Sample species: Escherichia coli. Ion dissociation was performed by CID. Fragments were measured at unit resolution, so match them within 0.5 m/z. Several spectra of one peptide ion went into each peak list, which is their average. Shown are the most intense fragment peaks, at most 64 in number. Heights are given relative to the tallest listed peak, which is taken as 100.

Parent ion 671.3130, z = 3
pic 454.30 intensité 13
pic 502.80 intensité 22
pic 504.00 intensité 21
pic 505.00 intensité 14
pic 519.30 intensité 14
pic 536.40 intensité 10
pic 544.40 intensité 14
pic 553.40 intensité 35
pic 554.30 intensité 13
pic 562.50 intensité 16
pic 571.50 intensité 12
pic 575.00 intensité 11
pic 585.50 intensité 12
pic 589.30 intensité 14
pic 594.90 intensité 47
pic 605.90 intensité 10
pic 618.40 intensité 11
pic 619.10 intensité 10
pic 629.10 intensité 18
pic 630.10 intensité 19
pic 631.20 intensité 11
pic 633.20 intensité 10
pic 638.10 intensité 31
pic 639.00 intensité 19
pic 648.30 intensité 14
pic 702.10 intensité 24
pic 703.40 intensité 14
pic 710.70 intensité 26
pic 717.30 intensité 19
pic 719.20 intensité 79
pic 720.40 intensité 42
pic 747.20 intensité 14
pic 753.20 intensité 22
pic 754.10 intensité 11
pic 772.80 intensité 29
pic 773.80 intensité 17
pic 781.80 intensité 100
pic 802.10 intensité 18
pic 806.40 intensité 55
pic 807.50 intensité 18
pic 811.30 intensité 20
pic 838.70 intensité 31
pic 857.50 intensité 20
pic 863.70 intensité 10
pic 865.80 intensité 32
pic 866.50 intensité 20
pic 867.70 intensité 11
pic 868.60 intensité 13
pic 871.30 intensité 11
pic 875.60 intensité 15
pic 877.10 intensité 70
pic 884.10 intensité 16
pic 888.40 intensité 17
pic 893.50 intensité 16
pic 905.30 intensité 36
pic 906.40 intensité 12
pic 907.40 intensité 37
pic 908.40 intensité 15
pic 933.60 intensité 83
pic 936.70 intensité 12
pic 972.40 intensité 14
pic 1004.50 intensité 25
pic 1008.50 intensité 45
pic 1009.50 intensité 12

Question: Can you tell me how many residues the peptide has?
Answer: 18 residues long.

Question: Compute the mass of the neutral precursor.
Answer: By the relation M = (m/z − 1.00728) × 3, M is 2010.917 Da.

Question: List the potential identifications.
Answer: NMQNTMGQVTTSAEQMLK
Reliability: 99%

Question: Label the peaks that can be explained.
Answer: 519.30 -> y4, 648.30 -> y5, 719.20 -> y6, 806.40 -> y7, 907.40 -> y8, 1008.50 -> y9, 618.40 -> y11++, 884.10 -> y16++, 589.30 -> b5, 905.30 -> b8, 1004.50 -> b9, 502.80 -> b9++, 553.40 -> b10++, 877.10 -> b16++, 933.60 -> b17++, 594.90 -> b11-H2O++, 807.50 -> y7 iso1, 906.40 -> b8 iso1, 908.40 -> y8 iso1, 1009.50 -> y9 iso1